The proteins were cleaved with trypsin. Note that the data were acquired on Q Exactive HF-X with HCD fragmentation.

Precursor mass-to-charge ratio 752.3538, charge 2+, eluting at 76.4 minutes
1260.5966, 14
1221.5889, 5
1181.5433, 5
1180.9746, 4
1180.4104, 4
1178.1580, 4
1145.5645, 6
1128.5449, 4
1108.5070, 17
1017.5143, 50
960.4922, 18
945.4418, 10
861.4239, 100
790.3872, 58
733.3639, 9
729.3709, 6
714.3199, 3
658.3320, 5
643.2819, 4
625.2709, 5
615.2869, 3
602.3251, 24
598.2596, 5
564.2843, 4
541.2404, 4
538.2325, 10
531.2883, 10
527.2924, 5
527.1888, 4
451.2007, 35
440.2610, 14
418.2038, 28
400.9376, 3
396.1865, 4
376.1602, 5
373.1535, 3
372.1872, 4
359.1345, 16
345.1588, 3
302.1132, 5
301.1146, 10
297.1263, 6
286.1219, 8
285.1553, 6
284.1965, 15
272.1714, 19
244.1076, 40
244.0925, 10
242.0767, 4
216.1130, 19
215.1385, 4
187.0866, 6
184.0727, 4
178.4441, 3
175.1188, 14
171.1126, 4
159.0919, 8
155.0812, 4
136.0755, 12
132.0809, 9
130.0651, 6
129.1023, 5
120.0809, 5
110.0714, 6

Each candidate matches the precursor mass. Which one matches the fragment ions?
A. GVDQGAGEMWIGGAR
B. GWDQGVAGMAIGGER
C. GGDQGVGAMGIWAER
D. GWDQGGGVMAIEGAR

Final answer: B, GWDQGVAGMAIGGER.

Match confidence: very strong
Matched peaks:
mz,ion
175.1188,y1
418.2038,y4
531.2883,y5
602.3251,y6
733.3639,y7
790.3872,y8
861.4239,y9
960.4922,y10
1017.5143,y11
1145.5645,y12
1260.5966,y13
244.1076,b2
359.1345,b3
643.2819,b6
714.3199,b7
1128.5449,y12-NH3
564.2843,y12-H2O 2+
527.1888,b5-NH3
625.2709,b6-H2O
216.1130,a2
615.2869,a6
244.0925,internal DQ
285.1553,internal QGV
301.1146,internal DQG
302.1132,internal WD
159.0919,imm W
Further peaks fit a co-eluting peptide: GIIIYSEAMSPPAR, 2+, precursor 752.89. Ions: b2 171.1126, b3 284.1965, y4 440.2610, y5 527.2924, y6 658.3320, y7 729.3709, y9 945.4418, y10 1108.5070, y11 1221.5889